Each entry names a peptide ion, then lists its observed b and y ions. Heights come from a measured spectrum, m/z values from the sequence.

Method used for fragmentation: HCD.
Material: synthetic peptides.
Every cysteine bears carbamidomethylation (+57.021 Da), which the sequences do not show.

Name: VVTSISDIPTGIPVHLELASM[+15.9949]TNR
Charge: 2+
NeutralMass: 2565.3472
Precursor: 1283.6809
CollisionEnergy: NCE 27
masses: [1751.911, 1383.705, 1187.584, 1184.612, 1183.657, 1050.525, 1034.031, 937.441, 933.001, 876.459, 815.464, 815.451, 702.367, 500.308]
heights: [100, 77, 14, 23, 20, 11, 16, 13, 41, 40, 27, 27, 31, 9]
assignment: ["y(16)", "y(12)", "y(10)", "y(22)²⁺", "b(12)", "y(9)", "y(19)²⁺", "y(8)", "y(17)²⁺", "y(16)²⁺", "b(16)²⁺", "b(8)", "b(7)", "b(5)"]

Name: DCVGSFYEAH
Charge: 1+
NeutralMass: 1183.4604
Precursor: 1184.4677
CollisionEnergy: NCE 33
masses: [1069.441, 1029.398, 958.361, 909.410, 829.319, 810.342, 753.320, 666.288, 519.220, 432.155, 375.133, 356.156, 276.065, 227.114, 156.077]
heights: [7, 4, 5, 6, 7, 22, 13, 24, 46, 19, 18, 39, 41, 70, 100]
assignment: ["y(9)", "b(9)", "b(8)", "y(8)", "b(7)", "y(7)", "y(6)", "y(5)", "y(4)", "b(4)", "b(3)", "y(3)", "b(2)", "y(2)", "y(1)"]

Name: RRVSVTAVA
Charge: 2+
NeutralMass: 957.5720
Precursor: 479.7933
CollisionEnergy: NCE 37
masses: [869.532, 802.478, 770.463, 699.426, 598.378, 499.310, 435.269, 412.278, 385.735, 350.217, 313.210, 299.693, 260.160, 250.159, 189.123]
heights: [1, 1, 27, 4, 2, 1, 40, 2, 100, 44, 2, 4, 1, 6, 21]
assignment: ["b(8)", "y(8)", "b(7)", "b(6)", "b(5)", "b(4)", "b(8)²⁺", "b(3)", "b(7)²⁺", "b(6)²⁺", "b(2)", "b(5)²⁺", "y(3)", "b(4)²⁺", "y(2)"]

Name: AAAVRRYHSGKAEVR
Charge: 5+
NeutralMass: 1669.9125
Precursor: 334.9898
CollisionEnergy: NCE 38
masses: [746.416, 659.383, 602.362, 474.267, 442.241, 403.230, 399.892, 274.187, 175.119, 143.081]
heights: [8, 8, 9, 71, 4, 60, 4, 94, 100, 17]
assignment: ["y(7)", "y(6)", "y(5)", "y(4)", "y(8)²⁺", "y(3)", "b(11)³⁺", "y(2)", "y(1)", "b(2)"]

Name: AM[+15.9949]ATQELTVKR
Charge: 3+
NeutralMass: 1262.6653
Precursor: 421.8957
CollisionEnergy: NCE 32
masses: [974.563, 873.515, 745.457, 648.266, 616.414, 596.821, 523.304, 503.330, 487.785, 437.261, 402.282, 391.165, 373.232, 308.711, 303.214, 290.117, 252.169, 219.080, 201.645, 175.119]
heights: [5, 24, 53, 4, 48, 3, 21, 100, 24, 9, 34, 3, 2, 15, 25, 6, 13, 27, 3, 41]
assignment: ["y(8)", "y(7)", "y(6)", "b(6)", "y(5)", "y(10)²⁺", "y(9)²⁺", "y(4)", "y(8)²⁺", "y(7)²⁺", "y(3)", "b(4)", "y(6)²⁺", "y(5)²⁺", "y(2)", "b(3)", "y(4)²⁺", "b(2)", "y(3)²⁺", "y(1)"]

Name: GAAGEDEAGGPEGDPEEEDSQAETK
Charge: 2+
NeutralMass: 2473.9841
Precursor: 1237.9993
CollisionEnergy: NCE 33
masses: [1845.762, 1774.725, 1717.703, 1660.682, 1563.629, 1434.587, 1377.565, 1262.538, 1213.460, 1165.485, 1098.433, 1041.412, 1036.443, 907.400, 859.355, 830.845, 815.317, 778.358, 758.295, 701.274, 663.331, 630.237, 576.299, 501.194, 448.240, 386.167, 377.203, 257.124, 248.160, 200.103, 147.113, 129.066]
heights: [4, 13, 7, 14, 2, 20, 9, 100, 10, 3, 3, 3, 17, 15, 3, 3, 13, 20, 5, 9, 31, 9, 9, 10, 20, 7, 9, 5, 21, 5, 6, 5]
assignment: ["y(18)", "y(17)", "y(16)", "y(15)", "y(14)", "y(13)", "y(12)", "y(11)", "b(14)", "y(10)", "b(13)", "b(12)", "y(9)", "y(8)", "y(16)²⁺", "y(15)²⁺", "b(10)", "y(7)", "b(9)", "b(8)", "y(6)", "b(7)", "y(5)", "b(6)", "y(4)", "b(5)", "y(3)", "b(4)", "y(2)", "b(3)", "y(1)", "b(2)"]